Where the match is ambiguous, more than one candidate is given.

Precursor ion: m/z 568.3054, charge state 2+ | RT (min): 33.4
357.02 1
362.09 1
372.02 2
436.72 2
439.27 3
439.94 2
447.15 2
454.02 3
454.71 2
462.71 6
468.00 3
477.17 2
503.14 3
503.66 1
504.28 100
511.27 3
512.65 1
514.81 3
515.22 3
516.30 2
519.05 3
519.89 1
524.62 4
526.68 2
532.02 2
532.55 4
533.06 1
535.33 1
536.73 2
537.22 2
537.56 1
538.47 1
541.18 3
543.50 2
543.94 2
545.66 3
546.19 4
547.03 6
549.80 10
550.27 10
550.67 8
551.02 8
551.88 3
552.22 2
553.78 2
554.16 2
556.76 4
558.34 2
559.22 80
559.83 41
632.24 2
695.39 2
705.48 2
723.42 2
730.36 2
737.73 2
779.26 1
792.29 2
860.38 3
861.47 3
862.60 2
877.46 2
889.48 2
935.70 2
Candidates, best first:
1. SGIVFQVEEK (confidence 0.40)
Precursor neutral mass: 1134.596 Da
Ion assignments:
357.02 1 unassigned
362.09 1 unassigned
372.02 2 unassigned
436.72 2 unassigned
439.27 3 unassigned
439.94 2 unassigned
447.15 2 unassigned
454.02 3 unassigned
454.71 2 unassigned
462.71 6 unassigned
468.00 3 unassigned
477.17 2 unassigned
503.14 3 unassigned
503.66 1 unassigned
504.28 100 y4 or b5
511.27 3 unassigned
512.65 1 unassigned
514.81 3 unassigned
515.22 3 unassigned
516.30 2 unassigned
519.05 3 unassigned
519.89 1 unassigned
524.62 4 unassigned
526.68 2 unassigned
532.02 2 unassigned
532.55 4 unassigned
533.06 1 unassigned
535.33 1 unassigned
536.73 2 unassigned
537.22 2 unassigned
537.56 1 unassigned
538.47 1 unassigned
541.18 3 unassigned
543.50 2 unassigned
543.94 2 unassigned
545.66 3 unassigned
546.19 4 unassigned
547.03 6 unassigned
549.80 10 unassigned
550.27 10 unassigned
550.67 8 unassigned
551.02 8 unassigned
551.88 3 unassigned
552.22 2 unassigned
553.78 2 unassigned
554.16 2 unassigned
556.76 4 unassigned
558.34 2 unassigned
559.22 80 p-H2O++
559.83 41 unassigned
632.24 2 unassigned
695.39 2 unassigned
705.48 2 unassigned
723.42 2 unassigned
730.36 2 unassigned
737.73 2 unassigned
779.26 1 unassigned
792.29 2 unassigned
860.38 3 unassigned
861.47 3 unassigned
862.60 2 unassigned
877.46 2 unassigned
889.48 2 unassigned
935.70 2 unassigned

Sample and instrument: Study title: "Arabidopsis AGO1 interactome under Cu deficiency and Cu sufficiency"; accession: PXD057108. Sample from Arabidopsis thaliana. Sample conditions: strain: Col-0; material: seedlings; time: 12 days growth; extract: Strep-Tactin affinity purification of TST-AGO1 complexes. Proteins were proteolysed with trypsin. Spectra were acquired by CID fragmentation; the instrument was Orbitrap Fusion. Low-resolution MS/MS; allow 0.5 m/z on fragment masses.